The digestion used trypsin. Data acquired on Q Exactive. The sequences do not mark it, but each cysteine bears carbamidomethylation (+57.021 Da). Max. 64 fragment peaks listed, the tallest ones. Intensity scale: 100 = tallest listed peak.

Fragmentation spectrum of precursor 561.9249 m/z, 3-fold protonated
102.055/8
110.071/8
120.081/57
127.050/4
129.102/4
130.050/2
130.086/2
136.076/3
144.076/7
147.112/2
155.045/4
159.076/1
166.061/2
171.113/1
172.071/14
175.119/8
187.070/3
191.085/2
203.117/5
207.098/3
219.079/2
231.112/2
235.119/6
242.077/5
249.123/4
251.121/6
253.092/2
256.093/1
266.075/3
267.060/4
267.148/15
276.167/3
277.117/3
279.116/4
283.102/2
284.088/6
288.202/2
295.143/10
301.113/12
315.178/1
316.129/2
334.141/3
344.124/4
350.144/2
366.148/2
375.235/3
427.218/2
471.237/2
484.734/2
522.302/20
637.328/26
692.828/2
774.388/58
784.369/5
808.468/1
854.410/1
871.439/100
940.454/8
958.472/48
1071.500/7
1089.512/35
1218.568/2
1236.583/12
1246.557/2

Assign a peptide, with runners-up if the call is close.
* NGEFFMSPHDFVTR	0.99

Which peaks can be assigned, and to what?
871.439 y7, 774.388 y6, 120.081 immonium F, 958.472 y8, 1089.512 y9, 637.328 y5, 522.302 y4, 267.148 int(FF-28), 172.071 b2, 301.113 b3, 1236.583 y10, 295.143 int(FF), 102.055 immonium E, 110.071 immonium H, 175.119 y1, 940.454 y8-18, 144.076 a2, 1071.500 y9-18, 251.121 int(FM-28), 235.119 int(PH), 284.088 b3-17, 155.045 b2-17, 249.123 int(EF-28), 279.116 int(FM), 334.141 int(GEF), 276.167 y2, 187.070 int(GE), 277.117 int(EF), 375.235 y3, 253.092 int(HD), 1218.568 y10-18, 219.079 int(MS), 316.129 int(GEF-18), 350.144 int(PHD), 191.085 int(MS-28), 427.218 y7-18(2+), 283.102 b3-18, 366.148 int(FMS), 159.076 int(GE-28), 854.410 y7-17

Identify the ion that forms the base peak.
You are looking at y7 at m/z 871.439, which corresponds to the last 7 residues (PHDFVTR), charge 1+.

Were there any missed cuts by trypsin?
Missed cleavages: none.